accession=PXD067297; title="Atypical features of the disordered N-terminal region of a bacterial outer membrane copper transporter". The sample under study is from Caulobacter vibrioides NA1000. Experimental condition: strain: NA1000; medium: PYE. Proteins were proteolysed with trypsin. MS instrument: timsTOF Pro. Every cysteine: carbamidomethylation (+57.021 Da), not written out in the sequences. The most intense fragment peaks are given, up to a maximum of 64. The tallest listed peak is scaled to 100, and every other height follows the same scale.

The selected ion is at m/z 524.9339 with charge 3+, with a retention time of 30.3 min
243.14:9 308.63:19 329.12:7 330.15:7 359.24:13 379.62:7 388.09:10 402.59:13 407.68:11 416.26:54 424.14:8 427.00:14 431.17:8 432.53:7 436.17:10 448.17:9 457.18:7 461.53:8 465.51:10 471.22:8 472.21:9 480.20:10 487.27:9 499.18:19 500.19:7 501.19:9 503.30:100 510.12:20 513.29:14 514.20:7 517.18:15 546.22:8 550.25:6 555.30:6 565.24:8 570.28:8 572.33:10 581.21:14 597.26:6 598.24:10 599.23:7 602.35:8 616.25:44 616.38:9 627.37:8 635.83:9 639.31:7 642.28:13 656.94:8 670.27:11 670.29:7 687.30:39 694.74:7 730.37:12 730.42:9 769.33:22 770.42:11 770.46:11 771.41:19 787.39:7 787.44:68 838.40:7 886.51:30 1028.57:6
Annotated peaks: 359.24 y3, 416.26 y4, 503.30 y5, 616.38 y6, 730.42 y7, 787.44 y8, 886.51 y9, 1028.57 y11, 431.17 b4, 616.25 b6, 687.30 b7, 243.14 y5-H2O²⁺, 770.42 y8-NH3, 598.24 b6-H2O, 599.23 b6-NH3, 670.27 b7-NH3, 769.33 b8-NH3
First choice: SEVDNAAVGNLSGIAR (almost certain)
PTMs: none; Elemental formula: C64H109N21O25; Monoisotopic mass: 1571.7903 Da; Precursor error: -6.7 ppm; Backbone bonds with an ion: 10 of 15